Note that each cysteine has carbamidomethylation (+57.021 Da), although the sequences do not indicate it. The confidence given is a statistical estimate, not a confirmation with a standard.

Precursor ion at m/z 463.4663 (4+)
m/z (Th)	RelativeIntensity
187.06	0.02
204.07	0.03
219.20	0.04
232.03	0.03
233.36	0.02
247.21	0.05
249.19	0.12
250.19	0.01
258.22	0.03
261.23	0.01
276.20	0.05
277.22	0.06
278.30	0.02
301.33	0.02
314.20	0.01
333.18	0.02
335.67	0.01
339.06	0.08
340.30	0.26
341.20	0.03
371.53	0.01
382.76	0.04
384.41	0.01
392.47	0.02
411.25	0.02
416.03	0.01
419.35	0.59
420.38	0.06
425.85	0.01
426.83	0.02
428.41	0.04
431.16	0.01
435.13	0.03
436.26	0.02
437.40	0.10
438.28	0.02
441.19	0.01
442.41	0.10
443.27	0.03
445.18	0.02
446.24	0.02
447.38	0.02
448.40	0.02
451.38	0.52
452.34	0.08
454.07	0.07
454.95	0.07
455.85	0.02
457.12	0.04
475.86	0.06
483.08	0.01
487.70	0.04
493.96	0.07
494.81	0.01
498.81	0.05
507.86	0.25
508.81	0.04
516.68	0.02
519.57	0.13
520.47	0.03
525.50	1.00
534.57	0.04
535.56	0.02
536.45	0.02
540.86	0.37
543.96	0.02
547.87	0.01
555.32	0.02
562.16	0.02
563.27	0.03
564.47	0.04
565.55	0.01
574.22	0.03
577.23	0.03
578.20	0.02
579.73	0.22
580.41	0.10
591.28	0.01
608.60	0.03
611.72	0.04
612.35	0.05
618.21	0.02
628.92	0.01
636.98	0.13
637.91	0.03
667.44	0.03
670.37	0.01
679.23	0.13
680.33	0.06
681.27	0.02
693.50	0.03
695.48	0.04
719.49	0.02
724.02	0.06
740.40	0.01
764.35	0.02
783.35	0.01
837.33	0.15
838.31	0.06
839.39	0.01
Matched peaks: {"y2": 276.20, "y5": 577.23, "y7": 837.33, "y7²⁺": 419.35, "y10²⁺": 579.73, "y12²⁺": 636.98, "y15³⁺": 540.86, "b2": 232.03, "b9²⁺": 451.38, "b10²⁺": 507.86, "b10³⁺": 339.06, "b9-H2O²⁺": 442.41, "a2": 204.07, "y7 13C": 838.31}
Proposed peptide: CAPHLGGAHIPYDGEEK (prob. 99%)
PTMs: only the fixed ones; Theoretical neutral mass: 1849.8417 Da; Mass error: -3.0 ppm; Intensity explained: 39%

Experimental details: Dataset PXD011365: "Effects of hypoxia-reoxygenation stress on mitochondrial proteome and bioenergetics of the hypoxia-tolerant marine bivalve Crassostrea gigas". Sampled organism(s): Magallana gigas. Digestion protease: trypsin. Fragment masses are of low resolution, good to about 0.5 m/z.